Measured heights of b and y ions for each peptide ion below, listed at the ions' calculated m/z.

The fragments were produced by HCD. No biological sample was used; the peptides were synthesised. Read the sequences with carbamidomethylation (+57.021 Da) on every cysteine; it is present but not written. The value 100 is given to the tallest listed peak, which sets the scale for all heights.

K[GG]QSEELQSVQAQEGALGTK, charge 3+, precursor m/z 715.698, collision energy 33
147.1128 10 y1
248.1605 9 y2
294.1428 3 b4 2+
305.1819 43 y3
358.6641 4 b5 2+
371.2037 25 b2
415.2061 11 b6 2+
418.2660 40 y4
458.2358 11 b3
479.2354 6 b7 2+
489.3031 13 y5
501.7644 3 y10 2+
522.7515 11 b8 2+
546.3246 69 y6
572.2856 1 b9 2+
587.2784 20 b4
671.8335 3 b11 2+
675.3672 54 y7
716.3210 86 b5
803.4258 43 y8
829.4050 63 b6
874.4629 100 y9
957.4636 21 b7
1002.5214 75 y10
1044.4956 20 b8
1101.5898 14 y11
1143.5641 10 b9
1188.6219 21 y12
1271.6227 2 b10
1342.6598 2 b11

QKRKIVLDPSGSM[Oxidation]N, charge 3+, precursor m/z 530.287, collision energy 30
133.0608 100 y1
280.0962 18 y2
367.1282 3 y3
377.2583 7 b6 2+
433.8004 10 b7 2+
491.3138 35 b8 2+
539.8402 6 b9 2+
583.3562 19 b10 2+
608.2344 5 y6
611.8669 42 b11 2+
655.3830 67 b12 2+
728.9007 65 b13 2+
753.5094 3 b6
981.6204 18 b8

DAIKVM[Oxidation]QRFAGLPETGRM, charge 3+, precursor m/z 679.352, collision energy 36
150.0583 28 y1
187.0713 55 b2
300.1554 24 b3
306.1594 2 y2
345.6656 54 y6 2+
363.1809 6 y3
402.2076 2 y7 2+
428.2504 5 b4
464.2286 49 y4
479.7606 5 b8 2+
527.3188 14 b5
553.2948 5 b9 2+
588.8134 2 b10 2+
593.2712 17 y5
617.3240 18 b11 2+
617.8217 10 y11 2+
674.3542 13 b6
681.8510 23 y12 2+
690.3239 100 y6
755.3687 39 y13 2+
804.9029 65 y14 2+
860.4294 24 y8
868.9504 57 y15 2+
925.4924 8 y16 2+
931.4666 10 y9
1078.5350 7 y10

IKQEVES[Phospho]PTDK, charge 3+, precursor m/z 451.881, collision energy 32
147.1128 61 y1
230.6237 35 y4 2+
242.1863 31 b2
262.1397 39 y2
363.1874 49 y3
370.2449 19 b3
460.2402 100 y4
598.3559 29 b5
620.7765 54 y10 2+
627.2385 33 y5
756.2811 14 y6

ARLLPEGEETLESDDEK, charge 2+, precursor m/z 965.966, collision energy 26
147.1128 20 y1
276.1554 100 y2
391.1823 38 y3
454.3136 47 b4
593.2413 54 y5
680.4090 31 b6
722.2839 22 y6
828.3916 6 b15 2+
866.4730 7 b8
892.9129 21 b16 2+
936.4156 7 y8
995.5156 8 b9
1209.6473 21 b11
1251.5223 9 y11
1338.6899 42 b12
1477.6177 15 y13
1540.7489 9 b14
1655.7759 27 b15
1784.8185 8 b16

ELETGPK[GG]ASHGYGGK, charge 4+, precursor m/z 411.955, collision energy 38
131.0815 10 y3 2+
147.1128 27 y1
204.1343 26 y2
243.1339 7 b2
261.1557 46 y3
309.6534 25 y6 2+
353.1694 13 y7 2+
372.5246 33 y10 3+
388.6879 19 y8 2+
391.5317 6 y11 3+
424.2191 31 y4
425.2143 6 y12 3+
481.2405 100 y5
509.7569 8 y9 2+
558.2833 31 y10 2+
586.7940 6 y11 2+
618.2994 21 y6
705.3315 26 y7
776.3686 38 y8
1018.5065 7 y9

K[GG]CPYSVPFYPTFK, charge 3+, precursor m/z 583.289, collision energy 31
147.1128 7 y1
294.1812 8 y2
375.6656 3 b5 2+
395.2289 3 y3
403.1758 14 b2
450.2367 100 y7 2+
492.2816 50 y4
499.7709 1 y8 2+
655.3450 39 y5
663.2919 5 b4
750.3239 37 b5
753.3603 5 y12 2+
802.4134 30 y6
849.3923 26 b6
899.4662 85 y7
998.5346 1 y8

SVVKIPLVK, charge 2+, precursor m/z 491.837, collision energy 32
147.1128 51 y1
187.1077 76 b2
246.1812 28 y2
286.1761 11 b3
312.7076 8 b6 2+
349.2522 14 y6 2+
359.2653 3 y3
369.2496 1 b7 2+
398.7864 57 y7 2+
414.2711 8 b4
448.3206 10 y8 2+
456.3181 100 y4
527.3552 33 b5
569.4021 51 y5
624.4079 11 b6
697.4971 57 y6
737.4920 26 b7
796.5655 69 y7
836.5604 10 b8

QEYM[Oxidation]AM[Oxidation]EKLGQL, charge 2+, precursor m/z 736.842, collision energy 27
132.1019 19 y1
258.1085 96 b2
260.1605 32 y2
317.1819 32 y3
421.1718 47 b3
430.2660 23 y4
453.2417 3 y8 2+
526.7594 22 y9 2+
558.3610 55 y5
568.2072 18 b4
578.7543 6 b9 2+
607.2650 19 b10 2+
608.2910 78 y10 2+
671.2943 39 b11 2+
786.2797 12 b6
834.4390 58 y7
905.4761 100 y8
915.3223 12 b7
1043.4172 6 b8
1052.5115 39 y9
1156.5013 14 b9
1213.5228 12 b10
1215.5748 57 y10
1344.6174 4 y11

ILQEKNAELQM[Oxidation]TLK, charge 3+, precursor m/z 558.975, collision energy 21
147.1128 2 y1
227.1754 26 b2
355.2340 4 b3
375.2149 4 y6 2+
399.2294 1 b7 2+
463.7507 10 b8 2+
484.2766 2 b4
508.2799 4 y4
520.2928 4 b9 2+
584.3220 2 b10 2+
596.3237 4 y10 2+
636.3385 12 y5
660.8450 17 y11 2+
708.3636 2 b12 2+
724.8743 100 y12 2+
726.4145 2 b6
749.4226 12 y6
781.4163 30 y13 2+
797.4516 2 b7
878.4652 2 y7
926.4942 7 b8
1039.5782 1 b9